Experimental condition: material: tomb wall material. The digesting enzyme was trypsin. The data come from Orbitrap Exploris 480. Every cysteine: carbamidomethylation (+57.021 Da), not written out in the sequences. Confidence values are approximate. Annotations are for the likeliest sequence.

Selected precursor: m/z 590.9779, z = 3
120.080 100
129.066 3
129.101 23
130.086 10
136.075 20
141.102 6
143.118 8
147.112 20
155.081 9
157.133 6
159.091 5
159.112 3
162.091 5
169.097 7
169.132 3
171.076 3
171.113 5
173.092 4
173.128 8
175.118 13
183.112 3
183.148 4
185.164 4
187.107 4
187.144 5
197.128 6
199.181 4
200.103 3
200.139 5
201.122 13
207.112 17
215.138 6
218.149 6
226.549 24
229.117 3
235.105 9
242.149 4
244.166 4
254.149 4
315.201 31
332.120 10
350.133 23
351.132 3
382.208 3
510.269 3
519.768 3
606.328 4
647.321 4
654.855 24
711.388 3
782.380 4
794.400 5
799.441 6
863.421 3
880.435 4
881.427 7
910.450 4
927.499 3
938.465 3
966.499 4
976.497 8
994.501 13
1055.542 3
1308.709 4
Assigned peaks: 120.08: imm. F; 315.20: y3; 654.86: y12^2; 129.10: y1-18; 350.13: b3; 147.11: y1; 207.11: a2; 201.12: y2-17; 130.09: y1-17; 332.12: b3-18; 235.11: b2; 155.08: PG internal; 169.10: PA internal; 218.15: y2; 799.44: y7; 141.10: PA-28 internal; 200.14: y2-18; 647.32: PGVQQH internal; 1308.71: y12; 254.15: PGV internal; 606.33: y11^2; 229.12: DL internal; 927.50: y8; 519.77: y9-17^2; 382.21: PGVQ internal; 711.39: y13^2
First choice: FSDLPGVQQHFSIPAK
Conf.: 0.99
Chemical formula: C82H123N21O23
Calculated monoisotopic mass: 1769.9101 Da
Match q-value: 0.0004
Precursor neutral mass: 1769.912 Da
Order not shown by the fragments: F1-S2, G6-Q8, H10-I13